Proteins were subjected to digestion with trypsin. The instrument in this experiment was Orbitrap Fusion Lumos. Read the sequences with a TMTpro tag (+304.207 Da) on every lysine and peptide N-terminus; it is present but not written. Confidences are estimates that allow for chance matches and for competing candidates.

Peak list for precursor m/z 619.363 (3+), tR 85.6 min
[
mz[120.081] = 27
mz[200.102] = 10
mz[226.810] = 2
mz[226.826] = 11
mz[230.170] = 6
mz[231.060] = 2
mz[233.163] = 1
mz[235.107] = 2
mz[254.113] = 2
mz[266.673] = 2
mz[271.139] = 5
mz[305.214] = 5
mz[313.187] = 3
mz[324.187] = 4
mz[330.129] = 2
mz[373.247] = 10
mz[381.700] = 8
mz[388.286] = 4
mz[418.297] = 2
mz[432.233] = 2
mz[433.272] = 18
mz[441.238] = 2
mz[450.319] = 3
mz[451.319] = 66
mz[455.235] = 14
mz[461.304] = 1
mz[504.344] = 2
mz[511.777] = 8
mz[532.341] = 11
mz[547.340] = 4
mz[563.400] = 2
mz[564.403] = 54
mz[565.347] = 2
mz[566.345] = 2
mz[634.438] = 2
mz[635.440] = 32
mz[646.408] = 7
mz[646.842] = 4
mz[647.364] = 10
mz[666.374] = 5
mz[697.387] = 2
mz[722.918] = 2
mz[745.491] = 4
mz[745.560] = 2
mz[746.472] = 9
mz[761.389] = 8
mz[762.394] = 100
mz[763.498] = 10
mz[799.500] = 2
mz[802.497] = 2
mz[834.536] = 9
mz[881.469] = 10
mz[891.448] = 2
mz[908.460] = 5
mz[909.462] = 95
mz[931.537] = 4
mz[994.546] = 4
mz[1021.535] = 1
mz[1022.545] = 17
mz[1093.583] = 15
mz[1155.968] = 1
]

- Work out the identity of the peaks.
  imm(F) at 120.08, int AQ at 200.10, int DD at 231.06, int AQA at 271.14, whole tag at 305.21, int LAQ at 313.19, int VDD at 330.13, b1+ at 433.27, y1+ at 451.32, a2+ at 504.34, b2+ at 532.34, y2+ at 564.40, y3+ at 635.44, b3+ at 647.36, y4-H2O+ at 745.49, y4-NH3+ at 746.47, b4+ at 762.39, y4+ at 763.50, y5+ at 834.54, a5+ at 881.47, b5-H2O+ at 891.45, b5+ at 909.46, a6+ at 994.55, b6+ at 1022.55, b7+ at 1093.58

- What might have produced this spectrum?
  QVDDFLAQALK (near certain)

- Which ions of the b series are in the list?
  b1, b2, b3, b4, b5, b6 and b7.